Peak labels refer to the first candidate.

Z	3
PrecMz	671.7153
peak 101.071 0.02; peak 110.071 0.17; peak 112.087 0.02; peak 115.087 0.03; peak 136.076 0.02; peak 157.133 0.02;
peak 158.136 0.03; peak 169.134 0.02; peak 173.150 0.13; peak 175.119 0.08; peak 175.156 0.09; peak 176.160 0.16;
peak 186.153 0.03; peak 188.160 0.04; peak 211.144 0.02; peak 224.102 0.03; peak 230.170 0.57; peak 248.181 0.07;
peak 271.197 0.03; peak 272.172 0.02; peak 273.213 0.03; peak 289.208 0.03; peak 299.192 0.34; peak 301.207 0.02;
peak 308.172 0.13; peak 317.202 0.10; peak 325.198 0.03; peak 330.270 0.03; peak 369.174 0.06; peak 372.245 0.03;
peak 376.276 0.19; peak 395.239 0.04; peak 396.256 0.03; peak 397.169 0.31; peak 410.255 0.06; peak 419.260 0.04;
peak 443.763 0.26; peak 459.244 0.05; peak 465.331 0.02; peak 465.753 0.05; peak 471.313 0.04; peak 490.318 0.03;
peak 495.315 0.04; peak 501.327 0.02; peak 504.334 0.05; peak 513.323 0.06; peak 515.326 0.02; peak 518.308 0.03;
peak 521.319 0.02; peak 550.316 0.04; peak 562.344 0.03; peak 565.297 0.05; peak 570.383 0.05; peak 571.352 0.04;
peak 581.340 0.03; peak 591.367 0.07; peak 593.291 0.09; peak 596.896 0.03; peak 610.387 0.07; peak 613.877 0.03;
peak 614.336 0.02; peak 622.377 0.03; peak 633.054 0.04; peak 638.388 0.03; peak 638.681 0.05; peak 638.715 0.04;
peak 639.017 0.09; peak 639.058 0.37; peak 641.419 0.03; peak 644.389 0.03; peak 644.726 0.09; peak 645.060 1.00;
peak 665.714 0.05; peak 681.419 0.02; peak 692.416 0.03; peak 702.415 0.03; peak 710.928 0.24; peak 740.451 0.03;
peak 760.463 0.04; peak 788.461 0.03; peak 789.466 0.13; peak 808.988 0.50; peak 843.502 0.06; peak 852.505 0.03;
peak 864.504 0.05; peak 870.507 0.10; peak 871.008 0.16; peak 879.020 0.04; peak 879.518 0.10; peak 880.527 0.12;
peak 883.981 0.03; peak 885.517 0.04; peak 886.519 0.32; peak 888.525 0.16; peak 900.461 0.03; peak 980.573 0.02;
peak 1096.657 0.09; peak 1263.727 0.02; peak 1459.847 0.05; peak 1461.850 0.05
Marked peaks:
| m/z | ion |
|---|---|
| 101.071 | imm Q |
| 112.087 | imm R-NH3 |
| 230.170 | tag ion |
| 325.198 | int PAR |
| 369.174 | a1 |
| 376.276 | y1 |
| 395.239 | y5++ |
| 397.169 | b1 |
| 410.255 | b6-H3PO4++ |
| 443.763 | y6++ |
| 459.244 | b6++ |
| 495.315 | b3-H3PO4 |
| 504.334 | y2 |
| 515.326 | b8-H3PO4++ |
| 521.319 | int PVPAR |
| 565.297 | a3 |
| 591.367 | y3 |
| 593.291 | b3 |
| 639.058 | p-H3PO4+++ |
| 665.714 | p-H2O+++ |
| 692.416 | y4 |
| 702.415 | y11-NH3++ |
| 710.928 | y11++ |
| 760.463 | y12++ |
| 789.466 | y5 |
| 808.988 | y13++ |
| 886.519 | y6 |
| 900.461 | b6-NH3 |
| 1096.657 | y8 |
Interpretation: (tmt)-S(ph)PVPARPLPPTSQK(tmt) - 99%
PTMs: a TMT 6/10/11-plex tag on the N-terminus, phosphorylation on S1 and a TMT 6/10/11-plex tag on K14; Elemental formula: C82[13C]8H152N21[15N]2O26P; Precursor mass error: +0.8 ppm; Explained intensity: 44%; Cleavages seen: 10 of 13; Order not shown by the fragments: P4-R6, P7-L8

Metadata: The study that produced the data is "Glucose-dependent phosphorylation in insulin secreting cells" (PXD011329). Derived from Rattus norvegicus. Sample conditions: strain: INS-1E; material: cell lysate; medium: Krebs-Ringer bicarbonate HEPES buffer; extract: TiO2 phosphopeptide-enriched; multiplexed conditions: high glucose 16.7 mM and low glucose 2.5 mM at 5, 30 and 60 min. The enzyme used for digestion was trypsin. Instrument: LTQ Orbitrap Elite.